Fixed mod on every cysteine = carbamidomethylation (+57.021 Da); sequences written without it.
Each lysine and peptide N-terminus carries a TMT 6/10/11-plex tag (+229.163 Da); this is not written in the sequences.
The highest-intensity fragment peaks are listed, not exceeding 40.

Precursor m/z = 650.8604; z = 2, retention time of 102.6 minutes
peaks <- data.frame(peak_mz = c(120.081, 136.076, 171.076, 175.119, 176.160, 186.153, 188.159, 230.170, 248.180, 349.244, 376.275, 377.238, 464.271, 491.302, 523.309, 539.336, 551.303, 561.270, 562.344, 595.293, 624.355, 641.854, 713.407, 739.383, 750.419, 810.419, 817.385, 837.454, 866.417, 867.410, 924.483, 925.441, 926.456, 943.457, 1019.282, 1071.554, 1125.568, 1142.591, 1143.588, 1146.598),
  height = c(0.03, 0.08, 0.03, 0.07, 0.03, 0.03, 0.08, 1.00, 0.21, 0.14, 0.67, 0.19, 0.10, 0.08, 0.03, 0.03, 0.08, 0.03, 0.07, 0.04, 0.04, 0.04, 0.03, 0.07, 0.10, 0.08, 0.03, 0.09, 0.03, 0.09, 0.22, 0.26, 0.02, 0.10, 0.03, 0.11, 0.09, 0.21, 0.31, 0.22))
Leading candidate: FSSTSADK, 99%
Modifications: only the fixed ones
Explained intensity: 63%
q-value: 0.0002
Protein's organism: Homo sapiens
Precursor neutral mass: 1299.706 Da
Ions assigned:
- 376.28: y1
- 491.30: y2
- 562.34: y3
- 750.42: y5
- 837.45: y6
- 924.48: y7
- 377.24: b1
- 464.27: b2
- 551.30: b3
- 739.38: b5
- 810.42: b6
- 925.44: b7
- 349.24: a1
- 523.31: a3
- 641.85: p-H2O 2+
- 120.08: immonium F
- 230.17: tag ion

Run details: The specimen is from Homo sapiens. Conditions of this sample: material: lung tissue; clinical group: never-smoker lung adenocarcinoma without EGFR or ALK alteration; extract: tryptic peptides, high-pH reversed-phase fraction, global proteome; fraction: 24. Enzyme: trypsin. Note that the data were acquired on Q Exactive with HCD fragmentation.